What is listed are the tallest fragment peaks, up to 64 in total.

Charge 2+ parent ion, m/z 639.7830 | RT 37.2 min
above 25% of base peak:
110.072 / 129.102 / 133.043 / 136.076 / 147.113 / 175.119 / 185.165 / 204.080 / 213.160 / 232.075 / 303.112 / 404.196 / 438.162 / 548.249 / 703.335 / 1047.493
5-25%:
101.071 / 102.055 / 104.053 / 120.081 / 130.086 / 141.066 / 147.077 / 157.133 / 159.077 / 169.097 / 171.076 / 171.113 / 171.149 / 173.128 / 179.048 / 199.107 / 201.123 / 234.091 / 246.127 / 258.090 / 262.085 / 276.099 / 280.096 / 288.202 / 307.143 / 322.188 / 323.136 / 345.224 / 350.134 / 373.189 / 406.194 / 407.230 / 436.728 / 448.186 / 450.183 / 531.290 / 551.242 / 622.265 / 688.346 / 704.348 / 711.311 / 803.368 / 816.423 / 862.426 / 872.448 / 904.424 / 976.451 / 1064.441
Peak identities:
175.119	y1
345.224	y3
531.290	y5
703.335	y7
816.423	y8
976.451	y9
1047.493	y10
232.075	b2
303.112	b3
133.043	a1
204.080	a2
Possible sequences:
1. C[Carbamidomethyl]AAC[Carbamidomethyl]IGDADAVR [0.99]
Molecular formula: C49H83N17O19S2 | Error: +1.7 ppm | Measured neutral mass: 1277.551 Da | Order taken from the database: C1-A2, G6-D7, A8-D9, A10-V11

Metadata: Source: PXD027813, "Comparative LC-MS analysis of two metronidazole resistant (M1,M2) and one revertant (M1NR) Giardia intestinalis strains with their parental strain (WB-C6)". This sample is of Giardia lamblia ATCC 50803 origin. The sample was digested using trypsin. Acquisition details: instrument Q Exactive Plus, fragmentation HCD.